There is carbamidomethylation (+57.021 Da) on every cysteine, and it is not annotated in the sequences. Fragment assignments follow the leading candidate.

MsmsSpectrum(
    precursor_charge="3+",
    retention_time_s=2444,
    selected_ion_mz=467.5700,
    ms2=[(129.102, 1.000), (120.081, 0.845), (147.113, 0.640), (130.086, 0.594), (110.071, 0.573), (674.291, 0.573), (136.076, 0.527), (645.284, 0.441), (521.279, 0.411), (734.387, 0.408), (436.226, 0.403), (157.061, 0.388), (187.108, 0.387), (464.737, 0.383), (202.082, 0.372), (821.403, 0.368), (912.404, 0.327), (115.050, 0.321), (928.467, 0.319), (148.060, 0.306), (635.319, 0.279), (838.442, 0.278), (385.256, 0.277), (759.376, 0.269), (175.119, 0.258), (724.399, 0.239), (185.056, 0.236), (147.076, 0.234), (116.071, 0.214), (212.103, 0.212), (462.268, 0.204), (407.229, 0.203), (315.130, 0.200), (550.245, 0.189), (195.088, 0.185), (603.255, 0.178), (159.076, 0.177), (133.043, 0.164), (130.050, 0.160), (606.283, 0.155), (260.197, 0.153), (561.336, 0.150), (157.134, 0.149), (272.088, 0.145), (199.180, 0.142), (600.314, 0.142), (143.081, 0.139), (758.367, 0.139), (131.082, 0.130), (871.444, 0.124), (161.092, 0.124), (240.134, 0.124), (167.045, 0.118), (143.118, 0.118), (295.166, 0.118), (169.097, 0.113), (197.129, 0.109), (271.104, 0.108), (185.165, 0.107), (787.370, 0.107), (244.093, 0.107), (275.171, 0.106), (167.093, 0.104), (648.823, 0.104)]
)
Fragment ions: 129.10 (y1-H2O+), 147.11 (y1+), 130.09 (y1-NH3+), 110.07 (Imm-H), 521.28 (y4+), 734.39 (y6+), 436.23 (y7++), 464.74 (y8++), 202.08 (b2+), 928.47 (y8+), 635.32 (y5+), 185.06 (b2-NH3+), 133.04 (Imm-C(cam)), 260.20 (y2+), 272.09 (b3-NH3+), 600.31 (y11++), 871.44 (y7+), 271.10 (b3-H2O+), 648.82 (y12-NH3++)
Peptide: SNSALGHVNCTIK
Certainty: 99%
Next best: none
Mods: only the fixed ones; Chemical formula: C57H97N19O20S; Monoisotopic mass: 1399.6878 Da; Error: +0.3 ppm; Share of listed intensity explained: 39%; Backbone bonds with an ion: 8 of 12; Observed mass: 1399.688 Da

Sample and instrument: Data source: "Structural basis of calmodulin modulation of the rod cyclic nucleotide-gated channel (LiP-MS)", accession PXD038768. This sample is of Bos taurus origin. Sample conditions: material: rod outer segment membranes. The digesting enzyme was trypsin. Acquired on Orbitrap Exploris 480 with HCD.